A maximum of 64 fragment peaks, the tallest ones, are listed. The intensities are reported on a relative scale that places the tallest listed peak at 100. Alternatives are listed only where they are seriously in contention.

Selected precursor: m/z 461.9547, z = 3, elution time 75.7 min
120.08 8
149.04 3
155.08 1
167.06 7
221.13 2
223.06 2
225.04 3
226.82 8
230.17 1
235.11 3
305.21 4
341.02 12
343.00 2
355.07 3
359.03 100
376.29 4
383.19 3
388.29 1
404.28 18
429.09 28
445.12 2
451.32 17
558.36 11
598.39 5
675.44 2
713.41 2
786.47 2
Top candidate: [+304.2071]-VPGLDFK[+304.2071], probability 0.99
Error: +0.3 ppm; Matched intensity: 30%; Bond coverage: 5 of 6; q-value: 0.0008; Order not fixed by the main ion series: P2-G3
Ions assigned: y1 +K[+304.2071] (451.32), y2 +F (598.39), y3 +D (713.41), b1 +[+304.2071]-V (404.28), b3 +PG (558.36), b5 +LD (786.47), a1 (376.29), internal PGLD (383.19), imm. F (120.08), intact tag (305.21)

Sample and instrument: Protein cleavage by trypsin. Instrument = Orbitrap Fusion Lumos.